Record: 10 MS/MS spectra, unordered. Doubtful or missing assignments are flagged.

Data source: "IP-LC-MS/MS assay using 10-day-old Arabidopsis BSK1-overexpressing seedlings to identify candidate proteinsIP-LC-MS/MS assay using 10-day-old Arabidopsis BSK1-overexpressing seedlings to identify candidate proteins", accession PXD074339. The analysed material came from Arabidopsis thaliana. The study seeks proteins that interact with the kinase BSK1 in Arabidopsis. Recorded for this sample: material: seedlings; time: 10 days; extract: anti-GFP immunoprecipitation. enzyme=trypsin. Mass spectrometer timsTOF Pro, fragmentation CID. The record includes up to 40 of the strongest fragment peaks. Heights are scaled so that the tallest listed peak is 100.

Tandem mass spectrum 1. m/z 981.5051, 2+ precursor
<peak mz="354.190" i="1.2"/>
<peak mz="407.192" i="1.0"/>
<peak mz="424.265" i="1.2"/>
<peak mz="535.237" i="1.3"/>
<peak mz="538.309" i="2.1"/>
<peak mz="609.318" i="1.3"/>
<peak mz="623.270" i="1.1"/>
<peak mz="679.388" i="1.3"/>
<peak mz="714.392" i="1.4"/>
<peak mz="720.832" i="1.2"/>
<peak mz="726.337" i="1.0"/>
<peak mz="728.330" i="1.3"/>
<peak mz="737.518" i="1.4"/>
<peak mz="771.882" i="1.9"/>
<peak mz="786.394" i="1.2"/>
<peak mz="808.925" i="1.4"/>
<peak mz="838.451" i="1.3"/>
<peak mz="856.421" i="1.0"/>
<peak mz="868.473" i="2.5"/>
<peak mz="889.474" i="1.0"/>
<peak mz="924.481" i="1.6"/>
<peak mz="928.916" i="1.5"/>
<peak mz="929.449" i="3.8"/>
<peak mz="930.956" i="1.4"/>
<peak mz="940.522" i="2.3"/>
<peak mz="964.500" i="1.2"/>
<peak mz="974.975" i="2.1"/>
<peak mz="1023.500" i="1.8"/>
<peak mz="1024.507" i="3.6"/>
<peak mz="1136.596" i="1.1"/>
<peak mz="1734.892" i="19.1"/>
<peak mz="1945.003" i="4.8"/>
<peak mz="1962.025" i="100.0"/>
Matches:
  NLPNVC(+57.02)KIPTVGSC(+57.02)QFK - 90%
Protein: 2S seed storage protein 5 (SESA5, Q9FH31) | Protein positions: 145-161 | Protein's organism: Arabidopsis thaliana | Observed mass: 1960.996 Da
Peak identities:
726.337  y6
1023.500  y9
1136.596  y10
1734.892  y15
924.481  y16(2+)
538.309  b5
1962.025  p

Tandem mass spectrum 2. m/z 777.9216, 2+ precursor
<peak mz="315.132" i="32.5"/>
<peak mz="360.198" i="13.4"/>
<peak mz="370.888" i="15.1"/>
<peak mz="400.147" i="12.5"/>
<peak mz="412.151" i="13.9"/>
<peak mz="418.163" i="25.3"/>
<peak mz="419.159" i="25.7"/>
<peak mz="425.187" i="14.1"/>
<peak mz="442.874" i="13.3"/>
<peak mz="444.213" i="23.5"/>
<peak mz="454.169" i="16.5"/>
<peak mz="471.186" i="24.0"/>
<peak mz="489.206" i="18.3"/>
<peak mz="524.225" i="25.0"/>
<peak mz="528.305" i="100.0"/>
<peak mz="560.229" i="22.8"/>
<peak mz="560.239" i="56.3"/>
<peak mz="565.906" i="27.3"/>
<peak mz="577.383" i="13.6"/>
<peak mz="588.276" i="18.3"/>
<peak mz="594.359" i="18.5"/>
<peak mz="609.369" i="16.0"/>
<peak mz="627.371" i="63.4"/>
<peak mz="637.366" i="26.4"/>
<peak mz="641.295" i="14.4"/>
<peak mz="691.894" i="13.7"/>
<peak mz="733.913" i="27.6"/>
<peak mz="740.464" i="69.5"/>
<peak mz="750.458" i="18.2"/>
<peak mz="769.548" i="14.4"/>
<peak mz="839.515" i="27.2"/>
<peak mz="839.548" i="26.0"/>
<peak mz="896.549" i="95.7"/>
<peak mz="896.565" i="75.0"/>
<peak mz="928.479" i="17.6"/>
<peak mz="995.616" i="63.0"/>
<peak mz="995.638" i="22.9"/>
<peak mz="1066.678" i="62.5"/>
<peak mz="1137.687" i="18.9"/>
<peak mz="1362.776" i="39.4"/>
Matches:
  SSQDAAVGVLVHMLK - 90%
Observed mass: 1553.829 Da
Peak identities:
528.305  y4
627.371  y5
740.464  y6
839.515  y7
896.549  y8
995.616  y9
1137.687  y11
418.163  b4
489.206  b5
560.229  b6
928.479  b10
1362.776  y13-H2O
400.147  b4-H2O
471.186  b5-H2O
641.295  b7-H2O
315.132  internal-QDA

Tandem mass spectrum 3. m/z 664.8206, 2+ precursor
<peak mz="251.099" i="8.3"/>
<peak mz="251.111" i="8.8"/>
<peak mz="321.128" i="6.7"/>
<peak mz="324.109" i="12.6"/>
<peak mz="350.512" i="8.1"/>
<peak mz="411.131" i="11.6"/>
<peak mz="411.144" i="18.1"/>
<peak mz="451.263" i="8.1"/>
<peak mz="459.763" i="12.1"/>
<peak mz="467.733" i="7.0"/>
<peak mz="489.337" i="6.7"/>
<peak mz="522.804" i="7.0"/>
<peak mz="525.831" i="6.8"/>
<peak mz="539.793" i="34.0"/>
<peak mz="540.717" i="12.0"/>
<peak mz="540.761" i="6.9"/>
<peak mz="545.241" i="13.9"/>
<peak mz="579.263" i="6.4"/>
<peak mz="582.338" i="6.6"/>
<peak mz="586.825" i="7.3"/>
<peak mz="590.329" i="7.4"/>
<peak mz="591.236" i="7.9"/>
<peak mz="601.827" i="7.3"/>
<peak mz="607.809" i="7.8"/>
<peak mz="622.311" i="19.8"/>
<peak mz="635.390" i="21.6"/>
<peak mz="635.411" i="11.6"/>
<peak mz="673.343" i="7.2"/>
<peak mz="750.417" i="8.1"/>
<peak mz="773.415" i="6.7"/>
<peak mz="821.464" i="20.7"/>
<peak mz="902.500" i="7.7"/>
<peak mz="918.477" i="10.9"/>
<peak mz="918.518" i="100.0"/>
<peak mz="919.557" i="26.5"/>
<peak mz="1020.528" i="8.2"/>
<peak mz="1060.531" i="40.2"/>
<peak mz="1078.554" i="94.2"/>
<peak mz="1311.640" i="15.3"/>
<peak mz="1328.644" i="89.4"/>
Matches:
  SYC(+57.02)PADFNKVK - 99%
Observed mass: 1327.627 Da
Peak identities:
635.390  y5
750.417  y6
821.464  y7
918.518  y8
459.763  y8(2+)
1078.554  y9
251.099  b2
411.131  b3
1060.531  y9-H2O
1328.644  p
545.241  internal-PADFN

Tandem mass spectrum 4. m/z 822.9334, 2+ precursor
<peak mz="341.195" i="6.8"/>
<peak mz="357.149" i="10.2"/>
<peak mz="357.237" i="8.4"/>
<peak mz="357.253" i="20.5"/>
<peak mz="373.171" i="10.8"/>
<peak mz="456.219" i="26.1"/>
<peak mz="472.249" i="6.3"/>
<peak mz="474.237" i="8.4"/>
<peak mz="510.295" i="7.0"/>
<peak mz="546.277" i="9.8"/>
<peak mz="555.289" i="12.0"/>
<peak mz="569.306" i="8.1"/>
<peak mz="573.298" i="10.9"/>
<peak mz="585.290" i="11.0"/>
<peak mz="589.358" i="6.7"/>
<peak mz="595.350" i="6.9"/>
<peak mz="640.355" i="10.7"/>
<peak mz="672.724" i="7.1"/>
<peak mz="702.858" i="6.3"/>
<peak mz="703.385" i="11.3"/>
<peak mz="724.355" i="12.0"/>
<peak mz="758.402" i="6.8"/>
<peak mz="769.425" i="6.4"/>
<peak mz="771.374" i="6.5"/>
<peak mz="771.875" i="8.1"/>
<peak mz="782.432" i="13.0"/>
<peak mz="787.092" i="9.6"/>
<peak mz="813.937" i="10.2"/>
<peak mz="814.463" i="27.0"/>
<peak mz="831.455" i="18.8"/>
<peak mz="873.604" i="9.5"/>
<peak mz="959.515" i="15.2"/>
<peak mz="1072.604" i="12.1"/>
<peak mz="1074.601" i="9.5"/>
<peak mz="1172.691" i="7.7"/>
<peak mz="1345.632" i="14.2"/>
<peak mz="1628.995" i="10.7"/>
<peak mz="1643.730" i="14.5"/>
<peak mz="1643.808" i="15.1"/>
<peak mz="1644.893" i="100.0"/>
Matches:
  VGTDTVLQQNTMPLK - 90%
Protein: (thale cress) hypothetical protein (At5g08320, A0A178UFH3) | Protein positions: 84-98 | Protein's organism: Arabidopsis thaliana | Observed mass: 1643.852 Da
Peak identities:
357.253  y3
703.385  y6
831.455  y7
959.515  y8
1072.604  y9
373.171  b4
573.298  b6
456.219  b5-H2O
555.289  b6-H2O
813.937  p-H2O(2+)
1644.893  p

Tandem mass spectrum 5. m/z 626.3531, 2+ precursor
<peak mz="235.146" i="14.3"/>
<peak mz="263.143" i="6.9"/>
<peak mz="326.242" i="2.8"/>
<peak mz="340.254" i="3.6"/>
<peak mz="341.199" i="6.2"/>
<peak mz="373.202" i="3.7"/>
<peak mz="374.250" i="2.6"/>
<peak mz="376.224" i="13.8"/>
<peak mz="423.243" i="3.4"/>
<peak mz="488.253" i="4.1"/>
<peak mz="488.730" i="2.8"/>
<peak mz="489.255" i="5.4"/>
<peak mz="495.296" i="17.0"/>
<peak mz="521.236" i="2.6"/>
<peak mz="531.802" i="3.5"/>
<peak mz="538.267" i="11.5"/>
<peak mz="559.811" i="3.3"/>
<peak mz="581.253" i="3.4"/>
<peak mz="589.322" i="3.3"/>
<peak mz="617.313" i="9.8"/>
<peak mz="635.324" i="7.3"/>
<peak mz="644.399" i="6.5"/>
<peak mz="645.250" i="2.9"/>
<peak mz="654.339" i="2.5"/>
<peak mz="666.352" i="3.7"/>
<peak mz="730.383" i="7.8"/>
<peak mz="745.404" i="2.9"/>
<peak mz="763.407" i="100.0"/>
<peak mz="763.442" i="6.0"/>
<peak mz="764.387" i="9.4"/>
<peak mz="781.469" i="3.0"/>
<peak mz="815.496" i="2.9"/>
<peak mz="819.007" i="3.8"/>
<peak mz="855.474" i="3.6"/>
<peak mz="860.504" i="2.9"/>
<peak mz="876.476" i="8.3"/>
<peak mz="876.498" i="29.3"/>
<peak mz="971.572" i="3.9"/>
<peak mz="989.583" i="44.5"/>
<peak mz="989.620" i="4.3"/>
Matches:
  YVILPKDFEK - 90%
Observed mass: 1250.692 Da
Peak identities:
666.352  y5
763.407  y6
876.476  y7
989.583  y8
495.296  y8(2+)
263.143  b2
376.224  b3
521.236  y4-NH3
745.404  y6-H2O
373.202  y6-H2O(2+)
971.572  y8-H2O
235.146  a2
488.253  internal-PKDF

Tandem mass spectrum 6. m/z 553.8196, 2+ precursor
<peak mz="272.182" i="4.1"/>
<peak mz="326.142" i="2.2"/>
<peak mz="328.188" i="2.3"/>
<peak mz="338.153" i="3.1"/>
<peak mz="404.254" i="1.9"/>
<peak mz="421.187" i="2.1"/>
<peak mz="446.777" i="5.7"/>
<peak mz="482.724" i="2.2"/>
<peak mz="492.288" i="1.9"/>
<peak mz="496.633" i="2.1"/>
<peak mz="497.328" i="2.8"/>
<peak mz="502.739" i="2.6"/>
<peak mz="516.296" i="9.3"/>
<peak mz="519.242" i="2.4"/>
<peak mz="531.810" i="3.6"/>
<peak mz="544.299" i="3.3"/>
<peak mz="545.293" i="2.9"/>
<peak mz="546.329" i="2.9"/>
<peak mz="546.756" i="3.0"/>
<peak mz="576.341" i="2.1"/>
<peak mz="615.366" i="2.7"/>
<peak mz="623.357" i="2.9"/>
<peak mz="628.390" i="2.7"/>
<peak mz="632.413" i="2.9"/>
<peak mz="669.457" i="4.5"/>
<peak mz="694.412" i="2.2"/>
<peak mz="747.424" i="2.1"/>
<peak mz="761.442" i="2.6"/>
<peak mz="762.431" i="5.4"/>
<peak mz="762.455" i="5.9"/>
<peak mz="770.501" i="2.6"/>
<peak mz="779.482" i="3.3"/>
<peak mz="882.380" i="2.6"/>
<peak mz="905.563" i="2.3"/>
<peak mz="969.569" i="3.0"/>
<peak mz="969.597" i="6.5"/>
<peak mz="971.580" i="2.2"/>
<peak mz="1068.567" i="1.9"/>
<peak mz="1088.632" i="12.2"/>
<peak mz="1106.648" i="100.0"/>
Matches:
  DVIFVTTRR - 90%
Observed mass: 1105.625 Da
Peak identities:
446.777  y7(2+)
328.188  b3
516.296  y4-NH3
615.366  y5-NH3
761.442  y6-H2O
762.431  y6-NH3

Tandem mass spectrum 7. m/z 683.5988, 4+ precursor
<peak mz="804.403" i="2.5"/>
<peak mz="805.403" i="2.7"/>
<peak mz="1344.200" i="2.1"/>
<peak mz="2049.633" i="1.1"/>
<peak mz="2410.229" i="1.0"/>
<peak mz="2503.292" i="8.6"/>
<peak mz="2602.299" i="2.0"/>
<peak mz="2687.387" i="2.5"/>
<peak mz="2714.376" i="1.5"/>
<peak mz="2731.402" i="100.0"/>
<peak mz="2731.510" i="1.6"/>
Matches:
  LDIAQERGERGERPAFTPQSGNFR - 60%
Observed mass: 2730.366 Da
Peak identities:
805.403  y7
2503.292  y22
804.403  b14(2+)
2410.229  b22

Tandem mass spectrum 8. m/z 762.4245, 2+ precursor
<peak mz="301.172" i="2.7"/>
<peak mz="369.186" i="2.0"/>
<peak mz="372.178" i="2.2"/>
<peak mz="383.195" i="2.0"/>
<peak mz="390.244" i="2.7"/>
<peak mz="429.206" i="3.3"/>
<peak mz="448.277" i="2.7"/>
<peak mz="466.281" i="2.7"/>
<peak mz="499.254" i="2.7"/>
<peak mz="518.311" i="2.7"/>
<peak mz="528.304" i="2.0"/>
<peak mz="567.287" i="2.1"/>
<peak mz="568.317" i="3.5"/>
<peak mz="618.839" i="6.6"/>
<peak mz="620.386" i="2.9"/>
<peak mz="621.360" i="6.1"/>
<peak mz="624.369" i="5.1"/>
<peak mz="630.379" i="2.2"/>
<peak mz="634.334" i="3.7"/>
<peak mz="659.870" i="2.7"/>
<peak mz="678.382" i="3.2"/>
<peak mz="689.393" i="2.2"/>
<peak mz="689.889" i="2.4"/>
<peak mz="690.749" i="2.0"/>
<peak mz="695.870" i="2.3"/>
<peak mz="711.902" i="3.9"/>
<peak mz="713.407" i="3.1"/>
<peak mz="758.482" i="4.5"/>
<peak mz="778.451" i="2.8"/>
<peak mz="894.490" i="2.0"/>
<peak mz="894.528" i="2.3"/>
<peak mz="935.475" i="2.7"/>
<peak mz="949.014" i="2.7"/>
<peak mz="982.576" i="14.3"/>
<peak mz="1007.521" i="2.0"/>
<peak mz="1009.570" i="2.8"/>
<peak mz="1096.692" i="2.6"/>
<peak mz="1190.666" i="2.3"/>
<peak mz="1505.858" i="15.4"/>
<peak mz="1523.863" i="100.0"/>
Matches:
  AVEELSHKIQEIK - 90%
Observed mass: 1522.834 Da
Peak identities:
630.379  y5
758.482  y6
448.277  y7(2+)
982.576  y8
429.206  b4
894.490  b8
568.317  b10(2+)
689.393  b12(2+)
1523.863  p
689.889  b12(2+)+i

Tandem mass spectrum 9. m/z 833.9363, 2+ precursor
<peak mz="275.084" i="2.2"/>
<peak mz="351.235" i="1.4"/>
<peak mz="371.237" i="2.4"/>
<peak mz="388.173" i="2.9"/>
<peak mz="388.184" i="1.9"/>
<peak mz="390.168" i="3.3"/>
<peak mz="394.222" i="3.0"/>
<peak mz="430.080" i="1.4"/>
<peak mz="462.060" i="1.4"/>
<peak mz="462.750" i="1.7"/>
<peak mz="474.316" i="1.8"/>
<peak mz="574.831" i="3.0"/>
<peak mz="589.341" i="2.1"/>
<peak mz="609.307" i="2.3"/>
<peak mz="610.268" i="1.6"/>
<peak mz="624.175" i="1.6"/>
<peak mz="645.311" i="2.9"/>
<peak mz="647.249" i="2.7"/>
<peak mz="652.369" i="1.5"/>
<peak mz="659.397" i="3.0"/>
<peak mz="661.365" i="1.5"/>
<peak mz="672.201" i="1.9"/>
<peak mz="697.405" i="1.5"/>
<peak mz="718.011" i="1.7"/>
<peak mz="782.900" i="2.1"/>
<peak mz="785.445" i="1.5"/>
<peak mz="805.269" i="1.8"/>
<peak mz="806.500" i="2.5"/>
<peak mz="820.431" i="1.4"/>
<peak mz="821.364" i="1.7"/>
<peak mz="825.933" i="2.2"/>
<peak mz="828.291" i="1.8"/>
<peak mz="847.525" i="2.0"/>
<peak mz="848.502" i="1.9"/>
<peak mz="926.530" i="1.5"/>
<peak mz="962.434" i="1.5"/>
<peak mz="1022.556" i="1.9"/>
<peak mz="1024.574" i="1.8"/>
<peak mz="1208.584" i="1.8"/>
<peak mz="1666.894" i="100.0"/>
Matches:
  NC(+57.02)LKEPHKAEALTR - 60%
Observed mass: 1665.858 Da
Peak identities:
589.341  y5
1022.556  y9
275.084  b2
645.311  b5
371.237  y3-H2O

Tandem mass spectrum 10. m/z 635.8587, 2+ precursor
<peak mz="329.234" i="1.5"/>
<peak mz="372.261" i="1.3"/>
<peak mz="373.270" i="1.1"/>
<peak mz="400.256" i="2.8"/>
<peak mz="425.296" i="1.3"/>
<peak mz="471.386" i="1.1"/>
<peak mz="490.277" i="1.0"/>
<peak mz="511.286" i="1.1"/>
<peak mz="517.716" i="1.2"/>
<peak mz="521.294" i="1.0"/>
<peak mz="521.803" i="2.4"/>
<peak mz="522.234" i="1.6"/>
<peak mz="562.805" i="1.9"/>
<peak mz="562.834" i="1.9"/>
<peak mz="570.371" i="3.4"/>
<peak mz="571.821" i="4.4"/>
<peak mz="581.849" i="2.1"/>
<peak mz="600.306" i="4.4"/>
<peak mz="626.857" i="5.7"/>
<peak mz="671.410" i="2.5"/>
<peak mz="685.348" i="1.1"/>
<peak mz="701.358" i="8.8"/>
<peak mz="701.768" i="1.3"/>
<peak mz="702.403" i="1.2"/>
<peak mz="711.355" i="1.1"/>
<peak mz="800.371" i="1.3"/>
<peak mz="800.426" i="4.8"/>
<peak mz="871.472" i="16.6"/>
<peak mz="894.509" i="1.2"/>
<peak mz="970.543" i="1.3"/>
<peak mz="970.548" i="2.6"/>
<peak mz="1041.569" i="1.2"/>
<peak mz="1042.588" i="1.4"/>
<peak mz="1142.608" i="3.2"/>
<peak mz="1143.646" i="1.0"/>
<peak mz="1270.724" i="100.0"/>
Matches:
  KTAVAVTHC(+57.02)KR - 99%
Observed mass: 1269.703 Da
Peak identities:
600.306  y4
701.358  y5
800.426  y6
871.472  y7
970.543  y8
1041.569  y9
521.294  y9(2+)
1142.608  y10
571.821  y10(2+)
400.256  b4
570.371  b6
671.410  b7
562.805  y10-H2O(2+)
372.261  a4
626.857  p-H2O(2+)